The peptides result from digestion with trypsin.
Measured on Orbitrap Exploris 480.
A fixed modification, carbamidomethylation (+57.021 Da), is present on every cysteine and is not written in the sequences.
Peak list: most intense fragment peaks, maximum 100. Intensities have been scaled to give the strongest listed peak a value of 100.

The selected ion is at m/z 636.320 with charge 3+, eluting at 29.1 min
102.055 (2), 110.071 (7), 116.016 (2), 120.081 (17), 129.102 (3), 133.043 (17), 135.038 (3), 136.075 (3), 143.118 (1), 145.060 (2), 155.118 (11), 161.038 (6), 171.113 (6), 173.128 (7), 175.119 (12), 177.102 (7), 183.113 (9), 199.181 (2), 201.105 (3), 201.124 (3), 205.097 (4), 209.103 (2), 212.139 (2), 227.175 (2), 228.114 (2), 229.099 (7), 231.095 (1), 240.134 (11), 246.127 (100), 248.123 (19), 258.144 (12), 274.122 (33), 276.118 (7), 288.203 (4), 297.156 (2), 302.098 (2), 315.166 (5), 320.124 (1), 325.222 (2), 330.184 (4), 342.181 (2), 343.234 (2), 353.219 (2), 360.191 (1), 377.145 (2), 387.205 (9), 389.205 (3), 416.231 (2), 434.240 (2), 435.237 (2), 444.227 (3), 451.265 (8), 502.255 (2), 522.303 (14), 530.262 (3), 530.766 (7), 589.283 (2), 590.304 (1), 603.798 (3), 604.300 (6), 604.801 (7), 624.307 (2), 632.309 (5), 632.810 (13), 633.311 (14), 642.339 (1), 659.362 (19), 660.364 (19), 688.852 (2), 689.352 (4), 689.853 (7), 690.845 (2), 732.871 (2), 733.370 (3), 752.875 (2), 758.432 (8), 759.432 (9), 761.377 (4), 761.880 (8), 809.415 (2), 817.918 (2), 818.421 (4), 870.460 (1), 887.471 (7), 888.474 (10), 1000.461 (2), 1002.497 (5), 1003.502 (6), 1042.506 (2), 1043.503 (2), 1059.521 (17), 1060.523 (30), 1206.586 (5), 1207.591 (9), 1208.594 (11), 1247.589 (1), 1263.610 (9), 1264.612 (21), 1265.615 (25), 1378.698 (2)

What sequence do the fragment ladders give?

Precursor (3+) at m/z 636.320: neutral mass 1905.938 Da.

y-ion series, C-terminus onward, starting at 19.018 (water plus a proton):
y1 175.119: +156.101 = R
y2 288.203: +113.084 = L/I
y3 451.265: +163.062 = Y
y4 522.303: +71.038 = A
y5 659.362: +137.059 = H
y6 758.432: +99.070 = V
y7 887.471: +129.039 = E
y8 1002.497: +115.026 = D
y9 1059.521: +57.024 = G
y10 1206.586: +147.065 = F
y11 1263.610: +57.024 = G
MH+ exceeds the last y ion by 643.34, corresponding to residues left unassigned

Beginning at a proton (1.007), read the b ions from the N-terminus:
b2 274.122: +273.115 = maybe C(+57.02) + L/I, or S + W; order not shown
b3 387.205: +113.083 = L/I
b4 444.227: +57.022 = G

Between the cleavages of b 444.227 and y 1263.610, by the precursor mass: 200.12 = maybe L/I + S, or T + V; order not shown

Partial sequence: [273.115]LG[200.12]GFGDEVHAYLR. L is written for L/I.

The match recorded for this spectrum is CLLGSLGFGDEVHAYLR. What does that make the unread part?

273.115 Da is C[+57.0215]L, whose residues add up to 273.115.
200.12 Da is SL, whose residues add up to 200.116.
Its calculated mass is 1905.941 Da, and the precursor gives 1905.938.

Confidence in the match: 0.99
Peaks accounted for: 175.119: y1 +R; 288.203: y2 +L; 451.265: y3 +Y; 522.303: y4 +A; 659.362: y5 +H; 330.184: y5²⁺; 758.432: y6 +V; 887.471: y7 +E; 1002.497: y8 +D; 1059.521: y9 +G; 530.262: y9²⁺; 1206.586: y10 +F; 603.798: y10²⁺; 1263.610: y11 +G; 632.309: y11²⁺; 688.852: y12²⁺ +L; 274.122: b2 +CL; 387.205: b3 +L; 444.227: b4 +G; 434.240: y3-NH3; 642.339: y5-NH3; 435.237: y7-H2O²⁺; 133.043: a1; 246.127: a2; 416.231: a4; 143.118: int(LG-CO); 145.060: int(GS); 171.113: int(LG); 173.128: int(SL-CO); 177.102: int(GF-CO); 183.113: int(SL-H2O); 199.181: int(LL-CO); 201.124: int(SL); 205.097: int(GF); 209.103: int(HA); 227.175: int(LL); 240.134: int(LGS-H2O); 258.144: int(LGS); 302.098: int(GDE); 315.166: int(GSLG); 320.124: int(FGD); 377.145: int(GFGD); 102.055: immonium E; 110.071: immonium H; 120.081: immonium F; 136.075: immonium Y